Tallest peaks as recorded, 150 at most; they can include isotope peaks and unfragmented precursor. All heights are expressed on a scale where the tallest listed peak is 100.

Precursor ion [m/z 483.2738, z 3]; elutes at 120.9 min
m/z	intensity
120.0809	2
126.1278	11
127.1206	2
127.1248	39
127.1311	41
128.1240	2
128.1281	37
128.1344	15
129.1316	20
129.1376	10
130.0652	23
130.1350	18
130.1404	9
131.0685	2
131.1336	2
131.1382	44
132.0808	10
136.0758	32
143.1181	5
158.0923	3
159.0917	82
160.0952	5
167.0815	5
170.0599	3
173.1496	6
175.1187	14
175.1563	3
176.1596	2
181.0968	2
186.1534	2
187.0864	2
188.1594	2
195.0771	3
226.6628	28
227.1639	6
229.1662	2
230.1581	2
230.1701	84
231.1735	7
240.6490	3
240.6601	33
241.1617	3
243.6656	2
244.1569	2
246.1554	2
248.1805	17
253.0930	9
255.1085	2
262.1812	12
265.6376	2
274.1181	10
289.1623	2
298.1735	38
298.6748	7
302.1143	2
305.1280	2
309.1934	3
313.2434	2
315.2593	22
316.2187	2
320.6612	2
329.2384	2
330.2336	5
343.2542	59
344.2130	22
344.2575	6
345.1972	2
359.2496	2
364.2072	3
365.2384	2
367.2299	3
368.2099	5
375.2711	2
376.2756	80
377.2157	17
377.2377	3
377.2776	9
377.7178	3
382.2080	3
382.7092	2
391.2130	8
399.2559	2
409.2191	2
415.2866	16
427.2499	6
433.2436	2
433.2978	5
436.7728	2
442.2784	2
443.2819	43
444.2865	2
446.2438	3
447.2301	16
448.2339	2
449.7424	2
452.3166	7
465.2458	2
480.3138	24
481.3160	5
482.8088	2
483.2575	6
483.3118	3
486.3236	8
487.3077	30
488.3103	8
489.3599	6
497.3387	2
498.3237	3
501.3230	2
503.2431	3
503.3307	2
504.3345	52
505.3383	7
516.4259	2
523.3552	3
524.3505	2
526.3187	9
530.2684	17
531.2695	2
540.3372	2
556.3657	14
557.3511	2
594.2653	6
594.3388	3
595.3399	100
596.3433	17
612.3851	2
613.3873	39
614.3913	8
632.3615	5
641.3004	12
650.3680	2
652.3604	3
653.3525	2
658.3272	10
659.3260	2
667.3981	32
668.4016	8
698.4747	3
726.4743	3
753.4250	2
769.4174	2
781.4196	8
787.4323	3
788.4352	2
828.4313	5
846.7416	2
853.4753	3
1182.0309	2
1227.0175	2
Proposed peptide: (+229.16)-IHDWYQK(+229.16)
Conf.: very high, 99%
Alternatives: none found
Modifications: a TMT 6/10/11-plex tag on the N-terminus and a TMT 6/10/11-plex tag on K7
Molecular formula: C63[13C]8H104N14[15N]2O16
Matched intensity: 66%
Protein match: Keratin, type I cytoskeletal 15 (KRT15, P19012)
Protein's organism: Homo sapiens
Precursor neutral mass: 1446.800 Da
Stretches of unproven order: none
Peak labels:
ion	m/z
reporter ion	126.1278
reporter ion	127.1206
reporter ion	127.1248
reporter ion	127.1311
reporter ion	128.1240
reporter ion	128.1281
reporter ion	128.1344
reporter ion	129.1316
reporter ion	129.1376
reporter ion	130.1350
reporter ion	130.1404
reporter ion	131.1336
reporter ion	131.1382
imm Y	136.0758
imm W	159.0917
imm W M+1	160.0952
whole tag	230.1701
whole tag M+1	231.1735
b2^2+	240.6601
b2^2+ M+1	241.1617
y2-NH3^2+	244.1569
internal-HD	253.0930
internal-DW-CO	274.1181
b3^2+	298.1735
b3^2+ M+1	298.6748
internal-DW	302.1143
a1	315.2593
b1	343.2542
b1 M+1	344.2575
y1-NH3	359.2496
y1	376.2756
y1 M+1	377.2776
b4-H2O^2+	382.2080
b4-H2O^2+ M+1	382.7092
b4^2+	391.2130
a2	452.3166
b2	480.3138
b2 M+1	481.3160
y2-H2O	486.3236
y2-NH3	487.3077
y2-NH3 M+1	488.3103
y2	504.3345
y2 M+1	505.3383
b3	595.3399
b3 M+1	596.3433
y3-NH3	650.3680
y3	667.3981
y3 M+1	668.4016
a4	753.4250
b4	781.4196
y4	853.4753

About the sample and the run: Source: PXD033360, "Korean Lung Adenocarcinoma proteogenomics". This one is from Homo sapiens. The protease used was trypsin. Precursors were fragmented using HCD; instrument: Q Exactive.